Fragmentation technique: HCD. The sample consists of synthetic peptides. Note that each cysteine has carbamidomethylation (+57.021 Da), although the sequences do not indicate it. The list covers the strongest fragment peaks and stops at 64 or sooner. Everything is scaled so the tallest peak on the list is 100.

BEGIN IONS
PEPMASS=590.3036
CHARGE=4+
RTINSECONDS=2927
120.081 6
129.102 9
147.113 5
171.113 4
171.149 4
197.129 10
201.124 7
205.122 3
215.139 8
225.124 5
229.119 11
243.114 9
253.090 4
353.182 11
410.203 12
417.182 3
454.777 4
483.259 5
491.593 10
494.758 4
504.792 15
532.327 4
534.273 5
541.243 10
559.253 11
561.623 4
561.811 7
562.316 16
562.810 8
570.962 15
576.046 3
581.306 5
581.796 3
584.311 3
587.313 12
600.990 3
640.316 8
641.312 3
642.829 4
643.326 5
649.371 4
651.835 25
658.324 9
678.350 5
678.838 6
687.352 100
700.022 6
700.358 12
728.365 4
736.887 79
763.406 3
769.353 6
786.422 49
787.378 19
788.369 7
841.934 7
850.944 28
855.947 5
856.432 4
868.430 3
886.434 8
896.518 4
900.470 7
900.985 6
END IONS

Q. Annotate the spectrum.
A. 147.113 y1 +K | 532.327 y4 +WAK | 896.518 y7 +HNI | 587.313 y9²⁺ +NY | 651.835 y10²⁺ +E | 687.352 y11²⁺ +A | 736.887 y12²⁺ +V | 491.593 y12³⁺ | 786.422 y13²⁺ +V | 850.944 y14²⁺ +E | 900.470 y15²⁺ +V | 559.253 b5 | 658.324 b6 +V | 886.434 b8 +EV | 129.102 y1-H2O | 642.829 y10-H2O²⁺ | 643.326 y10-NH3²⁺ | 678.350 y11-H2O²⁺ | 678.838 y11-NH3²⁺ | 841.934 y14-H2O²⁺ | 225.124 b2-H2O | 353.182 b3-H2O | 410.203 b4-H2O | 541.243 b5-H2O | 640.316 b6-H2O | 769.353 b7-H2O | 868.430 b8-H2O | 215.139 a2 | 171.113 int. VA | 201.124 int. VE-CO | 229.119 int. VE | 417.182 int. GMVE

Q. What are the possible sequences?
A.
* ELQGMVEVVAENYHNIWAKK (high)

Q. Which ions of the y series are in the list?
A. y1, y4, y7, y9, y10, y11, y12, y13, y14 and y15.

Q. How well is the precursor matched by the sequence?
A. Calculated m/z 590.3032 implies an error of +0.6 ppm.

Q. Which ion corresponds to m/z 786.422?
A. The ion y13²⁺ gives the peak at m/z 786.422; it corresponds to the last 13 residues (VVAENYHNIWAKK), charge 2+.